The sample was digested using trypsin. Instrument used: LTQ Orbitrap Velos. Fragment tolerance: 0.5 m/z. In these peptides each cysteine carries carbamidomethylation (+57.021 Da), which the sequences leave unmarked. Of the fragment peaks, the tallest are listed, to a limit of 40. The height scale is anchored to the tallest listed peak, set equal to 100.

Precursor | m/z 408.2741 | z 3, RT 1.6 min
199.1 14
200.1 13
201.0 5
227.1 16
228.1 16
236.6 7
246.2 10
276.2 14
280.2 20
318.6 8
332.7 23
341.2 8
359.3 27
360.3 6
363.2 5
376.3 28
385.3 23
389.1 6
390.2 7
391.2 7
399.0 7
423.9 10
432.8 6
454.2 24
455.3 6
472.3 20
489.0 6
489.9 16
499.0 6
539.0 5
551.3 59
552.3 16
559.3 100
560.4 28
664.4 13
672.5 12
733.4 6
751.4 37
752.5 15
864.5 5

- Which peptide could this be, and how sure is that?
  LLNLPLSILVK, probability 99%

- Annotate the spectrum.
  y5+ (559.3), b5+ (551.3), b7+ (751.4), y5+ 13C (560.4), b7++ or y7-H2O++ (376.3), y3+ (359.3), b4+ (454.2), b6++ (332.7), y7++ (385.3), y5++ (280.2), y4+ (472.3), b2+ (227.1), b5+ 13C (552.3), b7+ 13C (752.5), b5++ (276.2), a2+ (199.1), b6+ (664.4), y6+ (672.5), b8-H2O++ (423.9), y2+ (246.2), b3+ (341.2), y4++ (236.6), y3+ 13C (360.3), y9++ (499.0), b7-H2O+ (733.4), b10++ (539.0), b8+ (864.5)

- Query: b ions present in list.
  b2, b3, b4, b5, b6, b7, b8 and b10.